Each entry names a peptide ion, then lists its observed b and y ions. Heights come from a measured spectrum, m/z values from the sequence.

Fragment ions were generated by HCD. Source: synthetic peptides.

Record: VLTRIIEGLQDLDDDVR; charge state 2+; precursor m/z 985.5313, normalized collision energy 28
175.119 / 8 [y1]
213.160 / 1 [b2]
274.187 / 100 [y2]
389.214 / 18 [y3]
470.309 / 2 [b4]
504.241 / 19 [y4]
696.477 / 3 [b6]
732.352 / 26 [y6]
825.519 / 16 [b7]
1145.543 / 18 [y10]
1238.710 / 21 [b11]
1274.586 / 2 [y11]
1387.670 / 5 [y12]
1466.821 / 12 [b13]
1581.848 / 8 [b14]
1696.875 / 22 [b15]

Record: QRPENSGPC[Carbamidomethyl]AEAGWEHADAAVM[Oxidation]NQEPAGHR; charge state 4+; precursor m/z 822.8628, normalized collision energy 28
175.119 / 11 [y1]
269.148 / 18 [y5(2+)]
285.167 / 8 [b2]
312.178 / 3 [y2]
313.156 / 2 [b5(2+)]
356.672 / 2 [b6(2+)]
369.199 / 6 [y3]
385.183 / 4 [b7(2+)]
433.709 / 2 [b8(2+)]
440.236 / 5 [y4]
454.720 / 3 [y8(2+)]
511.262 / 2 [b4]
513.725 / 4 [b9(2+)]
528.238 / 7 [y9(2+)]
537.289 / 100 [y5]
577.772 / 2 [y10(2+)]
613.765 / 9 [b11(2+)]
625.305 / 4 [b5]
649.283 / 6 [b12(2+)]
666.332 / 28 [y6]
677.794 / 3 [b13(2+)]
688.310 / 2 [y19(3+)]
688.626 / 3 [b19(3+)]
712.337 / 4 [b6]
769.359 / 20 [b7]
794.390 / 10 [y7]
810.371 / 6 [y15(2+)]
840.698 / 2 [y23(3+)]
874.892 / 2 [y16(2+)]
903.884 / 3 [b16(2+)]
908.433 / 17 [y8]
918.054 / 2 [b25(3+)]
939.403 / 4 [b17(2+)]
996.443 / 7 [y18(2+)]
996.916 / 11 [b18(2+)]
1031.961 / 5 [y19(2+)]
1032.435 / 13 [b19(2+)]
1055.469 / 8 [y9]
1067.953 / 30 [b20(2+)]
1096.482 / 4 [y20(2+)]
1097.479 / 7 [b10]
1117.488 / 15 [b21(2+)]
1132.001 / 2 [y21(2+)]
1191.005 / 5 [b22(2+)]
1226.522 / 4 [b11]
1296.611 / 2 [y12]
1297.559 / 3 [b12]
1354.580 / 2 [b13]
1376.577 / 2 [b25(2+)]

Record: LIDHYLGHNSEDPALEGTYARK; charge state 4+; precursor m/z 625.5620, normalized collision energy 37
147.113 / 6 [y1]
227.175 / 5 [b2]
240.134 / 3 [b4(2+)]
269.161 / 4 [y4(2+)]
303.214 / 2 [y2]
319.685 / 3 [y5(2+)]
342.202 / 2 [b3]
348.195 / 7 [y6(2+)]
374.251 / 14 [y3]
412.717 / 3 [y7(2+)]
465.549 / 3 [b12(3+)]
469.259 / 2 [y8(2+)]
475.248 / 5 [b8(2+)]
532.270 / 11 [b9(2+)]
537.314 / 22 [y4]
553.304 / 7 [y10(2+)]
575.786 / 5 [b10(2+)]
638.362 / 10 [y5]
640.307 / 5 [b11(2+)]
642.325 / 8 [b5]
675.338 / 2 [y12(2+)]
695.383 / 62 [y6]
697.820 / 100 [b12(2+)]
746.347 / 23 [b13(2+)]
755.409 / 6 [b6]
781.865 / 18 [b14(2+)]
812.430 / 7 [b7]
824.426 / 48 [y7]
937.510 / 13 [y8]
949.489 / 5 [b8]
1008.547 / 4 [y9]
1063.532 / 2 [b9]
1105.600 / 6 [y10]
1394.634 / 6 [b12]

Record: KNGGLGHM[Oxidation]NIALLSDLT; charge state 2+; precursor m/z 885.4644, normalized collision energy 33
120.066 / 5 [y1]
233.150 / 9 [y2]
243.145 / 5 [b2]
300.167 / 3 [b3]
406.198 / 3 [b8(2+)]
435.209 / 3 [y4]
463.219 / 28 [b9(2+)]
470.272 / 6 [b5]
519.761 / 42 [b10(2+)]
527.294 / 2 [b6]
548.293 / 3 [y5]
555.280 / 100 [b11(2+)]
611.822 / 76 [b12(2+)]
664.353 / 11 [b7]
668.364 / 26 [b13(2+)]
711.880 / 6 [b14(2+)]
769.393 / 28 [b15(2+)]
811.388 / 5 [b8]
825.935 / 4 [b16(2+)]
925.431 / 7 [b9]
1038.515 / 13 [b10]
1106.576 / 2 [y10]
1109.552 / 12 [b11]
1222.636 / 8 [b12]

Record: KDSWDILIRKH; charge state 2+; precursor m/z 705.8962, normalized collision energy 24
156.077 / 100 [y1]
244.129 / 15 [b2]
284.172 / 7 [y2]
331.161 / 4 [b3]
440.273 / 20 [y3]
553.357 / 19 [y4]
584.335 / 49 [y9(2+)]
628.362 / 52 [b10(2+)]
632.267 / 25 [b5]
641.849 / 39 [y10(2+)]
666.441 / 24 [y5]
745.352 / 10 [b6]
779.525 / 37 [y6]
858.436 / 10 [b7]
894.552 / 23 [y7]
971.520 / 11 [b8]
1080.631 / 7 [y8]
1127.621 / 9 [b9]
1167.663 / 15 [y9]
1255.716 / 42 [b10]
1282.690 / 8 [y10]

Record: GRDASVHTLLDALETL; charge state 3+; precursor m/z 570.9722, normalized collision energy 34
132.102 / 18 [y1]
214.130 / 1 [b2]
233.150 / 34 [y2]
329.157 / 1 [b3]
362.180 / 12 [b7(2+)]
400.194 / 1 [b4]
412.704 / 38 [b8(2+)]
469.246 / 23 [b9(2+)]
487.226 / 2 [b5]
525.788 / 16 [b10(2+)]
583.302 / 100 [b11(2+)]
586.294 / 11 [b6]
618.820 / 76 [b12(2+)]
675.362 / 9 [b13(2+)]
723.353 / 6 [b7]
739.884 / 7 [b14(2+)]
790.407 / 1 [b15(2+)]
824.401 / 2 [b8]
937.485 / 1 [b9]
1050.569 / 1 [b10]
1165.596 / 1 [b11]
1236.633 / 1 [b12]

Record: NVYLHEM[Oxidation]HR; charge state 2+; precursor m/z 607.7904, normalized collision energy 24
214.119 / 26 [b2]
377.182 / 57 [b3]
459.213 / 14 [y3]
490.266 / 14 [b4]
501.235 / 100 [y7(2+)]
588.256 / 22 [y4]
627.325 / 16 [b5]
725.315 / 82 [y5]
838.399 / 47 [y6]
1001.462 / 66 [y7]

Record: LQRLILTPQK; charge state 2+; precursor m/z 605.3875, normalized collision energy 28
147.113 / 34 [y1]
275.171 / 8 [y2]
372.224 / 73 [y3]
419.779 / 7 [b7(2+)]
473.272 / 62 [y4]
532.335 / 5 [b9(2+)]
586.356 / 7 [y5]
624.419 / 12 [b5]
737.503 / 31 [b6]
838.551 / 100 [b7]
1063.662 / 33 [b9]

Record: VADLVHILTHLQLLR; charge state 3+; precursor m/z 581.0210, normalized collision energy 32
171.113 / 29 [b2]
175.119 / 11 [y1]
286.140 / 47 [b3]
288.203 / 4 [y2]
374.721 / 2 [b7(2+)]
390.248 / 13 [y6(2+)]
399.224 / 18 [b4]
401.287 / 8 [y3]
440.772 / 10 [y7(2+)]
497.314 / 9 [y8(2+)]
498.292 / 4 [b5]
529.346 / 29 [y4]
550.317 / 8 [b10(2+)]
553.856 / 21 [y9(2+)]
622.385 / 100 [y10(2+)]
635.351 / 6 [b6]
642.430 / 29 [y5]
670.888 / 3 [b12(2+)]
671.919 / 33 [y11(2+)]
728.462 / 15 [y12(2+)]
748.435 / 6 [b7]
779.489 / 19 [y6]
785.975 / 57 [y13(2+)]
821.494 / 53 [y14(2+)]
861.519 / 3 [b8]
880.536 / 32 [y7]
962.567 / 4 [b9]
993.620 / 62 [y8]
1106.704 / 32 [y9]
1243.763 / 8 [y10]

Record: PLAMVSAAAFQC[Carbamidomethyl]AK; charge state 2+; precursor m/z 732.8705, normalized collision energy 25
147.113 / 4 [y1]
211.144 / 29 [b2]
218.150 / 3 [y2]
282.181 / 48 [b3]
378.181 / 9 [y3]
413.222 / 42 [b4]
506.239 / 9 [y4]
512.290 / 44 [b5]
526.763 / 1 [y10(2+)]
599.322 / 13 [b6]
627.802 / 1 [y12(2+)]
653.308 / 18 [y5]
670.359 / 8 [b7]
684.344 / 1 [y13(2+)]
724.345 / 35 [y6]
741.396 / 12 [b8]
795.382 / 38 [y7]
812.433 / 7 [b9]
866.419 / 29 [y8]
953.451 / 100 [y9]
959.502 / 3 [b10]
1052.519 / 42 [y10]
1087.560 / 2 [b11]
1183.560 / 22 [y11]
1247.591 / 1 [b12]
1254.597 / 39 [y12]
1318.628 / 1 [b13]
1367.681 / 3 [y13]